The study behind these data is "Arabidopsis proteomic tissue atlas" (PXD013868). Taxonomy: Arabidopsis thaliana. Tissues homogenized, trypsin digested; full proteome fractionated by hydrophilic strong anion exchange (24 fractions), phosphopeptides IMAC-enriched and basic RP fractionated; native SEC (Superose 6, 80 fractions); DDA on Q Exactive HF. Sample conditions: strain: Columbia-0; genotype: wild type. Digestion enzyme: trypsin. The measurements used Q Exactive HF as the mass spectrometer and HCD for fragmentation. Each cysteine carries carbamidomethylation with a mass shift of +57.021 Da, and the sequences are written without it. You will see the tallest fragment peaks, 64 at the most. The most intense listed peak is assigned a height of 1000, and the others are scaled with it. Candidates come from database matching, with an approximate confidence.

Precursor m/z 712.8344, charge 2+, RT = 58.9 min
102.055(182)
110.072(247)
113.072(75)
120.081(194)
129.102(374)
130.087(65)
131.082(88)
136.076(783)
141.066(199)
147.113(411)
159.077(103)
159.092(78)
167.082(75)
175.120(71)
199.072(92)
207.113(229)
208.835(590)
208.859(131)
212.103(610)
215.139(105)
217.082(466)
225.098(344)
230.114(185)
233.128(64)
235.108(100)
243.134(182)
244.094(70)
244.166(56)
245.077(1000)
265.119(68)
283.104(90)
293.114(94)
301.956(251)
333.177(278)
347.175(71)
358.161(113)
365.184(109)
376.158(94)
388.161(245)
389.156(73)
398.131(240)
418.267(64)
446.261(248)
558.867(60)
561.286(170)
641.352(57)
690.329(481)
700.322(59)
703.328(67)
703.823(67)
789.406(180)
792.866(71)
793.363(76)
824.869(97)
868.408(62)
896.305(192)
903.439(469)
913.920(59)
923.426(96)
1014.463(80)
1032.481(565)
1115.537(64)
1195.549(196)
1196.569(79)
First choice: GTAYENVEDLGEK
Confidence in the match: 99%
Competing matches: none in contention
Elemental formula: C60H93N15O25
Error: +5.3 ppm
Cleavages seen: 10 of 12
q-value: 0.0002
Order not fixed by the main ion series: G1-T2, G11-E12
Ions assigned: 102.06 (immonium E), 129.10 (y1-18), 130.09 (y1-17), 131.08 (a2), 136.08 (immonium Y), 141.07 (b2-18), 147.11 (y1), 159.08 (b2), 207.11 (AY-28 internal), 212.10 (b3-18), 217.08 (ED-28 internal), 230.11 (b3), 235.11 (AY internal), 244.09 (EN internal), 245.08 (ED internal), 265.12 (YE-28 internal), 293.11 (YE internal), 333.18 (y3), 358.16 (EDL internal), 446.26 (y4), 561.29 (y5), 690.33 (y6), 703.82 (parent-18^2), 789.41 (y7), 903.44 (y8), 1014.46 (y9-18), 1032.48 (y9), 1195.55 (y10)